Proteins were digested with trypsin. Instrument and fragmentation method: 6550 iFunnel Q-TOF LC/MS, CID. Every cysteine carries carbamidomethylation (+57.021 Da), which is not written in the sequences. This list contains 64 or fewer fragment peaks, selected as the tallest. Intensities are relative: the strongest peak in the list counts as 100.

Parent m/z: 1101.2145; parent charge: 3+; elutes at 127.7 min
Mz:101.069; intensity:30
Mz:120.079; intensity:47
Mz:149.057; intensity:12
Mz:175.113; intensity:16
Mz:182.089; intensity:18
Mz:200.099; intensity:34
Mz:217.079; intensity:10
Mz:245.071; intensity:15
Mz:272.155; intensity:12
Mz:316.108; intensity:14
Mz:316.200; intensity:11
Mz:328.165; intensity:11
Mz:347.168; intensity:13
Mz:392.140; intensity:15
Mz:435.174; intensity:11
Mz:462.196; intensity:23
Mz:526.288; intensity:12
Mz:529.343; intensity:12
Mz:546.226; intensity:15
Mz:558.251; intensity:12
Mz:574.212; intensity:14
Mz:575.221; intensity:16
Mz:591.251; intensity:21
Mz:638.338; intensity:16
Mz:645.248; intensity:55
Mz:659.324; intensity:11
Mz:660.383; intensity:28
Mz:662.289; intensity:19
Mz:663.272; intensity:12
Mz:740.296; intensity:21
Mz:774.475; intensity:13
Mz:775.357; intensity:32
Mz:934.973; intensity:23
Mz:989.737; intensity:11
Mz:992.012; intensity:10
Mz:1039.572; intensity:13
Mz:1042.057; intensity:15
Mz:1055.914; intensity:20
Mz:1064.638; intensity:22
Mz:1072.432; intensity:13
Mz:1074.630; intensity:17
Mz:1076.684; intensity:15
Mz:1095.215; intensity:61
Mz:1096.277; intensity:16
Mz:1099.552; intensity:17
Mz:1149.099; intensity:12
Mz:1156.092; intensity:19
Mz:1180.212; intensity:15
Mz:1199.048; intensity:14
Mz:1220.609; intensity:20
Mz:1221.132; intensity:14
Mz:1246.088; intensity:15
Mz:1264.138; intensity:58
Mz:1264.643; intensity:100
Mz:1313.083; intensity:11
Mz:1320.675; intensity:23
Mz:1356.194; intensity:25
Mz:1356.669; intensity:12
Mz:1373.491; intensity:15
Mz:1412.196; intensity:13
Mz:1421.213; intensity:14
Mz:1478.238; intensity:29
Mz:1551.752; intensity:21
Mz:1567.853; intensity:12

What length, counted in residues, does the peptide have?
The peptide is 29 residues long.

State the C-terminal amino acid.
Arginine (R).

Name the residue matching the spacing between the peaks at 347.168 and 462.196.
The residue mass of aspartate (D) is 115.027, which matches the gap of 115.028.

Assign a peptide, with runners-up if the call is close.
QAFDEAISELDTLGEDSYKDSTLIMQLLR - 99%

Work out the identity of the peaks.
{"529.343": "y4", "660.383": "y5", "1074.630": "y9", "1567.853": "y13", "934.973": "y16 2+", "1042.057": "y18 2+", "1099.552": "y19 2+", "1156.092": "y20 2+", "1220.609": "y21 2+", "1264.138": "y22 2+", "1320.675": "y23 2+", "1356.194": "y24 2+", "1478.238": "y26 2+", "1551.752": "y27 2+", "200.099": "b2", "347.168": "b3", "462.196": "b4", "591.251": "b5", "662.289": "b6", "775.357": "b7", "1412.196": "y25-NH3 2+", "574.212": "b5-NH3", "645.248": "b6-NH3", "1313.083": "b24-NH3 2+", "1095.215": "parent-H2O 3+", "120.079": "F immonium", "1264.643": "y22 2+ isotope"}

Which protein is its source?
14-3-3 protein 4 (L484_008661, W9RXJ7, Morus notabilis), residues 302 to 330.

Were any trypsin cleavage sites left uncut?
1 found, after K19.

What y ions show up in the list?
y4, y5, y9, y13, y16, y18, y19, y20, y21, y22, y23, y24, y26 and y27.